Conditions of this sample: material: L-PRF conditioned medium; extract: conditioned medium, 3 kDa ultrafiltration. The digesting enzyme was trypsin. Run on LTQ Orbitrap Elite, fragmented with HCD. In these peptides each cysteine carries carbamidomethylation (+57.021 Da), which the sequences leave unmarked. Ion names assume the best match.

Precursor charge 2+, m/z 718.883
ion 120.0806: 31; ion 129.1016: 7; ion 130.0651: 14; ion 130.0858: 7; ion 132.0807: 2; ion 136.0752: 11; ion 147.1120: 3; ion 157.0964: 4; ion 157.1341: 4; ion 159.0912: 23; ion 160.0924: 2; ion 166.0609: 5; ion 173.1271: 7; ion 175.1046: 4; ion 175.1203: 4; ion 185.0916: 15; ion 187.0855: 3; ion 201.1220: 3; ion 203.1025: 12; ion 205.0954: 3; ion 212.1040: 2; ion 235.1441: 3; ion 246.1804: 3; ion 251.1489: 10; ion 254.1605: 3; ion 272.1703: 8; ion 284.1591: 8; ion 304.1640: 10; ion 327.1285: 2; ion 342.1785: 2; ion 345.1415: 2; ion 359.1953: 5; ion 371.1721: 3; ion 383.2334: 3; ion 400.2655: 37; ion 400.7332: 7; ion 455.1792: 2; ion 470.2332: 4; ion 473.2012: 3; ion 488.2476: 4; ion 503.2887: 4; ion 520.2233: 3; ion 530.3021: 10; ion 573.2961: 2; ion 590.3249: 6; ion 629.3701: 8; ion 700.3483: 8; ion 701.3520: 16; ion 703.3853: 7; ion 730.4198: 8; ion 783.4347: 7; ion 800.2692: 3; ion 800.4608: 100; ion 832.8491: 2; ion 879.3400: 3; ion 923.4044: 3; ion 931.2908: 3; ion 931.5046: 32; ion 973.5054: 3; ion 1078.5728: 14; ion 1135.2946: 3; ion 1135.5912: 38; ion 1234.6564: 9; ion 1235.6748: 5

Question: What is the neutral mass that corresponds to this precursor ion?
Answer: In daltons, 1435.751, from (m/z − 1.00728) × 2.

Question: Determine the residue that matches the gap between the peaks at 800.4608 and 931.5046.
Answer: Measured gap 131.0438 versus residue mass 131.0405: a match to methionine (M).

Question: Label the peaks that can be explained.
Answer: 175.1203 [y1 +R], 503.2887 [y4 +TQV], 590.3249 [y5 +S], 800.4608 [y7 +PL], 400.7332 [y7(2+)], 931.5046 [y8 +M], 1078.5728 [y9 +F], 1135.5912 [y10 +G], 1234.6564 [y11 +V], 203.1025 [b2 +TT], 359.1953 [b4 +VG], 573.2961 [y5-NH3], 783.4347 [y7-NH3], 185.0916 [b2-H2O], 284.1591 [b3-H2O], 488.2476 [b5-H2O], 175.1046 [a2], 129.1016 [internal-VG-CO], 157.0964 [internal-VG], 173.1271 [internal-TV-CO], 201.1220 [internal-TV], 205.0954 [internal-GF], 304.1640 [internal-VGF], 120.0806 [Imm-F]

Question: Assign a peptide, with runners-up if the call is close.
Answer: TTVGFMPLSTQVR (confidence 0.99)

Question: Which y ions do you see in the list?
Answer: y1, y4, y5, y7, y8, y9, y10 and y11.

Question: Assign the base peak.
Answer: The peak at m/z 800.4608 is the ion y7, which here means the last 7 residues (PLSTQVR), charge 1+.

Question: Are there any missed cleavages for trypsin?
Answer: Missed cleavages: none.

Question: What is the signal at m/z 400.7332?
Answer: For m/z 400.7332, the assignment is y7(2+): the last 7 residues (PLSTQVR), charge 2+.